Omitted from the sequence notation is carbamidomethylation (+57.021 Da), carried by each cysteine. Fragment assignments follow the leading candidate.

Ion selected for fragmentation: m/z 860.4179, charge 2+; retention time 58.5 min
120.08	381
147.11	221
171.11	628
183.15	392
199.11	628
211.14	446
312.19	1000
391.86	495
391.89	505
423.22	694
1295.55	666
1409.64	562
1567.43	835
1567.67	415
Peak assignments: y1 +K 147.11, y3 +FE 423.22, y10 1295.55, b2 +TP 199.11, b3 +L 312.19, a2 171.11, int. PL-CO 183.15, int. PL 211.14, immonium F 120.08
Putative IDs:
1. TPLLDEQEEEIFEK (90%)
PTMs: none
Elemental formula: C76H118N16O29
Mass error: -2.2 ppm
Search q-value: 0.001
Protein's organism: Bos taurus
Measured neutral mass: 1718.821 Da

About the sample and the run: The sample was taken from Bos taurus. Sample conditions: strain: TBL20 (BL20 infected with Theileria annulata Hissar); material: extracellular vesicles from culture supernatant; treatment: Theileria annulata infection; time: 12 hours conditioning; medium: RPMI with 20% EV-depleted fetal calf serum; extract: ultracentrifugation EV pellet, tryptic digest. Digestion enzyme: trypsin. MS/MS acquired on Q Exactive.